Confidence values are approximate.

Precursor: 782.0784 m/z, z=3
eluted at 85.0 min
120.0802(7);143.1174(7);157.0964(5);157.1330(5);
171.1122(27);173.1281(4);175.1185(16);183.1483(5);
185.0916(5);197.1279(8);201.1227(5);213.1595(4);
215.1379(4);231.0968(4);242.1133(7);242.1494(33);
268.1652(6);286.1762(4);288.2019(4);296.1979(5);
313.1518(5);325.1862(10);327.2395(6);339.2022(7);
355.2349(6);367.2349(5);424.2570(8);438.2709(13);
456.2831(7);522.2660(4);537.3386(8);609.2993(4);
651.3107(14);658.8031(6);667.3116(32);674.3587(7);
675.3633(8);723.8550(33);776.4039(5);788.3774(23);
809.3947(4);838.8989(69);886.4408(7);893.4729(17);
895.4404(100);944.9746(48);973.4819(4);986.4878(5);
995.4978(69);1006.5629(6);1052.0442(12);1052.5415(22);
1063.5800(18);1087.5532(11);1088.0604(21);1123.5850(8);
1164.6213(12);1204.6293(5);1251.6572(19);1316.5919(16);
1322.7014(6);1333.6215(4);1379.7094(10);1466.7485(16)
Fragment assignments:
  175.1185 y1 +R
  522.2660 y4 +AFE
  651.3107 y5 +E
  1333.6215 y11
  667.3116 y11 2+
  723.8550 y12 2+ +I
  788.3774 y13 2+ +E
  838.8989 y14 2+ +T
  895.4404 y15 2+ +L
  944.9746 y16 2+ +V
  995.4978 y17 2+ +T
  1052.0442 y18 2+ +L
  1087.5532 y19 2+ +A
  171.1122 b2 +VA
  242.1494 b3 +A
  355.2349 b4 +L
  456.2831 b5 +T
  1316.5919 y11-NH3
  658.8031 y11-NH3 2+
  886.4408 y15-H2O 2+
  986.4878 y17-H2O 2+
  438.2709 b5-H2O
  537.3386 b6-H2O
  143.1174 a2
  327.2395 a4
  776.4039 precursor-NH3 3+
  173.1281 internal-TV-CO
  197.1279 internal-LT-H2O
  201.1227 internal-TV
  213.1595 internal-VL
  215.1379 internal-LT
  231.0968 internal-TE
  268.1652 internal-IPG
  286.1762 internal-ALT
  120.0802 immonium F
  1052.5415 y18 2+ 13C
  1088.0604 y19 2+ 13C
Sequence: VAALTVLTEIPGQERDEAFER
Probability correct: 99%
Monoisotopic mass: 2343.2070 Da | Mass error: +2.7 ppm | Intensity explained: 76% | Bonds covered: 12 of 20 | Source protein: Aminopeptidase n, putative (TGME49_224460, S8EU57) | Measured neutral mass: 2343.213 Da | Order not fixed by the main ion series: V1-A2, P11-D16, A18-E20

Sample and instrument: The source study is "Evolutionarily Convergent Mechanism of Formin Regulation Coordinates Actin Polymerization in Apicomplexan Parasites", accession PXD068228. Sample organism: Toxoplasma gondii ME49. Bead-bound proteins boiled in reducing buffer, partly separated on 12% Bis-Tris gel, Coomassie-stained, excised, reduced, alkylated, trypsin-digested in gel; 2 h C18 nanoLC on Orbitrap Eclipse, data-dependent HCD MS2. Experimental condition: strain: ME49; extract: in-gel tryptic digest. Cleaved with trypsin. Data acquired on Orbitrap Eclipse.